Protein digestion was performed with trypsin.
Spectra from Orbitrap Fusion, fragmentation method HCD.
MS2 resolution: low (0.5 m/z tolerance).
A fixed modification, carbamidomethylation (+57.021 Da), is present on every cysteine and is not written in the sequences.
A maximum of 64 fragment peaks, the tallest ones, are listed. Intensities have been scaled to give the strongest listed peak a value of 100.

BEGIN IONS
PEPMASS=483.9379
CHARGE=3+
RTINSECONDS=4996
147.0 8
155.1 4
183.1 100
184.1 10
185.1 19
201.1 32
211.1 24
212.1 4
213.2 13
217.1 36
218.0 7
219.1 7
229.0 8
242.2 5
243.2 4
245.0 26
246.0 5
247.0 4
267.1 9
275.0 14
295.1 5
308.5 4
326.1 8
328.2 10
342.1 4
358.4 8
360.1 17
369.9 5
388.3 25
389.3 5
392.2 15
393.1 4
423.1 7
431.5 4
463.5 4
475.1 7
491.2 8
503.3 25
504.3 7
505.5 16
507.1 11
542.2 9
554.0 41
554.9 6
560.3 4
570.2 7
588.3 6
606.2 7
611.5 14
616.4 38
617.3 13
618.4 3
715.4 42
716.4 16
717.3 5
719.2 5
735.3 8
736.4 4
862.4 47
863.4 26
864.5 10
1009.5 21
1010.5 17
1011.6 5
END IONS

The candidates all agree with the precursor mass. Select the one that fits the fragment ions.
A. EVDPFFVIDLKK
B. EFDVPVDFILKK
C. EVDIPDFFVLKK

A: EVDPFFVIDLKK.

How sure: secure, 99%
Peak identities: 147.0: y1, 201.1: a2, 211.1: b2-H2O, 229.0: b2, 275.0: y2, 326.1: b3-H2O, 358.4: y6++, 388.3: y3, 389.3: y3 isotope, 503.3: y4, 504.3: y4 isotope, 505.5: y8++, 554.0: y9++, 570.2: b5-H2O, 588.3: b5, 611.5: y10++, 616.4: y5, 617.3: y5 isotope, 715.4: y6, 716.4: y6 isotope, 735.3: b6, 736.4: b6 isotope, 862.4: y7, 863.4: y7 isotope, 1009.5: y8, 1010.5: y8 isotope